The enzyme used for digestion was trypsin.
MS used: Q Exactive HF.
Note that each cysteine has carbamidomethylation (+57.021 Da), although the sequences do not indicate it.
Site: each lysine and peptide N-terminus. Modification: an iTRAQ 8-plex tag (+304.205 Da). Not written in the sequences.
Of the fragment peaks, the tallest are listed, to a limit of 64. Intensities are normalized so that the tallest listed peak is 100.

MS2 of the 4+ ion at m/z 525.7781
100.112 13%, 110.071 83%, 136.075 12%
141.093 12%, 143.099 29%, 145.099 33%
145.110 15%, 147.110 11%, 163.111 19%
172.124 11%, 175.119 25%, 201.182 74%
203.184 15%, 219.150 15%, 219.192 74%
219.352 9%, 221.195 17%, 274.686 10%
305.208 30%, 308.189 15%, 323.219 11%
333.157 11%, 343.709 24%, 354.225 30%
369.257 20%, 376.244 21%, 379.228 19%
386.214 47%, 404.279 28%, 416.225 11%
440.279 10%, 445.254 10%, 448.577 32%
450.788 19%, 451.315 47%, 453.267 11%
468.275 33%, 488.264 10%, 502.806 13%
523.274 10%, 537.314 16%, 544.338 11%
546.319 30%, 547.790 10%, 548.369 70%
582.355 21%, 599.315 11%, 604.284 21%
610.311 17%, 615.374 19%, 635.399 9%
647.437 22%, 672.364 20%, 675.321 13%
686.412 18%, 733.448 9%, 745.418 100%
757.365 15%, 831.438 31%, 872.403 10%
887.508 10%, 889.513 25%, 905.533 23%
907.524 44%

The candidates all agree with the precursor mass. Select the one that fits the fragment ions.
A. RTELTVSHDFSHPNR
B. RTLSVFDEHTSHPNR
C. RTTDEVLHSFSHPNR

Option A: RTELTVSHDFSHPNR.

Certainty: 99%
Fragment ions: H immonium 110.071, y1 175.119, y3 386.214, b9^3 448.577, b5^2 453.267, b6^2 502.806, y4 523.274, b7-18^2 537.314, b7^2 546.319, y5 610.311, b9^2 672.364, y6 757.365, y7 872.403, b5 905.533